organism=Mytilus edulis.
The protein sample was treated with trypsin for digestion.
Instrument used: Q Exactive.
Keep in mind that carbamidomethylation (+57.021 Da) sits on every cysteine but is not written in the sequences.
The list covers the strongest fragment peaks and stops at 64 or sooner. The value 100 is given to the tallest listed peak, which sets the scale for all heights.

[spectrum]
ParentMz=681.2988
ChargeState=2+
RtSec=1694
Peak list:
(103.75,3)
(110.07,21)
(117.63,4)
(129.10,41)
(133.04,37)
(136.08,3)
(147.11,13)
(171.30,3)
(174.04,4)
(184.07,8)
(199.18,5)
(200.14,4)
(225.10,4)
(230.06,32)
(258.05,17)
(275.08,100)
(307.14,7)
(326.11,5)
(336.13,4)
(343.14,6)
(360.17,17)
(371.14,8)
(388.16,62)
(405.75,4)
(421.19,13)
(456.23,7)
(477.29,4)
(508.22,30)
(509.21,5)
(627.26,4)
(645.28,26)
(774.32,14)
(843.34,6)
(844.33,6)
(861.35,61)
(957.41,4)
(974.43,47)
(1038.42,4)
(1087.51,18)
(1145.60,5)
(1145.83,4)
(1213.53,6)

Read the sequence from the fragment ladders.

The precursor at m/z 681.2988 with charge 2+ has a neutral mass of 1360.583 Da.

In the y series, reading runs from the C-terminus and begins at water plus a proton (19.018):
y1 147.11: +128.09 = K
y2 307.14: +160.03 = C(+57.02)
y3 421.19: +114.05 = N
y4 508.22: +87.03 = S
y5 645.28: +137.06 = H
y6 774.32: +129.04 = E
y7 861.35: +87.03 = S
y8 974.43: +113.08 = L/I
y9 1087.51: +113.08 = L/I
Last y ion to MH+: 274.08 = a mass that would fit C(+57.02) + N

Beginning at a proton (1.007), read the b ions from the N-terminus:
b2 275.08: +274.07 = a mass that would fit C(+57.02) + N
b3 388.16: +113.08 = L/I

That gives [274.07 Da]LLSEHSNCK; these steps do not settle the rest. L = Leu or Ile.

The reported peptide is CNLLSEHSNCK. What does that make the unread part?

C(+57.02)N accounts for the 274.07 gap (calc. 274.074).
The peptide's calculated mass is 1360.586 Da.

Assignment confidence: 99%
Interpreted peaks: 110.07 = Imm-H, 129.10 = y1-H2O+, 133.04 = a1+, 147.11 = y1+, 225.10 = internal HS, 258.05 = b2-NH3+, 275.08 = b2+, 307.14 = y2+, 360.17 = a3+, 371.14 = b3-NH3+, 388.16 = b3+, 421.19 = y3+, 508.22 = y4+, 627.26 = y5-H2O+, 645.28 = y5+, 774.32 = y6+, 843.34 = y7-H2O+, 844.33 = y7-NH3+, 861.35 = y7+, 957.41 = y8-NH3+, 974.43 = y8+, 1087.51 = y9+